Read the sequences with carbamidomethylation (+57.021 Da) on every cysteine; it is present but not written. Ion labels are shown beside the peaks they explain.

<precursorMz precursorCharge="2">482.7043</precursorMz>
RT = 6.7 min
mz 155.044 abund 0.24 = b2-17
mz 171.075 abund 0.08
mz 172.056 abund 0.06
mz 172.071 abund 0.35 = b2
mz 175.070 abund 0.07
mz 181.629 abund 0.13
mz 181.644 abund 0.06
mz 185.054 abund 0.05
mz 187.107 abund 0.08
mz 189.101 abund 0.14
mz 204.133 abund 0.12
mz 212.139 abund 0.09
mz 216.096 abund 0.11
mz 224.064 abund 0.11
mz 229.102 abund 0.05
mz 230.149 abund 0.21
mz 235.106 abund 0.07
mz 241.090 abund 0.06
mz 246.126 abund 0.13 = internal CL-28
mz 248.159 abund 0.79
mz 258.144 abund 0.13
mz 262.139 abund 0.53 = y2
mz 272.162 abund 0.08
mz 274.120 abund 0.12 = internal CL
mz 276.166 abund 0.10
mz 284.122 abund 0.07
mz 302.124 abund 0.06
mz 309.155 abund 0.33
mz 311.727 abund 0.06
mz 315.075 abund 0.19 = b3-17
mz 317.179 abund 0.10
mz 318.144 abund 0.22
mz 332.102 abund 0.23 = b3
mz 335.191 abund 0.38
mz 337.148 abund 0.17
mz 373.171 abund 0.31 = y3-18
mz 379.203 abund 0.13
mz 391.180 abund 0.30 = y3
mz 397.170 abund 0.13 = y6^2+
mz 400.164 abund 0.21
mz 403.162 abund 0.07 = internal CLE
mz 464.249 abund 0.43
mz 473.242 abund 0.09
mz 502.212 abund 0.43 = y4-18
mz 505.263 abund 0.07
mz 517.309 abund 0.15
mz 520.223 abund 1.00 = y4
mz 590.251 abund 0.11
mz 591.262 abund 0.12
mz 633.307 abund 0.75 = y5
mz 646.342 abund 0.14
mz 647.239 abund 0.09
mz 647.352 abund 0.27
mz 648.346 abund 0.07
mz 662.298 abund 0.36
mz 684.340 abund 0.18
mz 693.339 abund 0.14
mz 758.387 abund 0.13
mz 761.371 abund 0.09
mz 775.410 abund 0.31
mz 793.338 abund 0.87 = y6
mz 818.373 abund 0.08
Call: GNCLEEDK (very high, 99%)
Mods: only the fixed ones | Calculated monoisotopic mass: 963.3968 Da | Precursor mass error: -2.8 ppm | Bond coverage: 5 of 7 | Protein match: Glucosidase 2 subunit beta (GTB1, Q04924) | Species: Saccharomyces cerevisiae | Residues the ladder does not order: G1-N2, D7-K8

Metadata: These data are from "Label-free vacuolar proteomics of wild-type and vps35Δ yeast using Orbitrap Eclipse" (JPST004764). Biological source: Saccharomyces cerevisiae. Sample details: strain: BY4741; material: isolated vacuoles; genotype: vps35 deletion; time: stationary phase. Proteins were cut into peptides with trypsin. Fragmentation by HCD; spectra measured on Orbitrap Eclipse.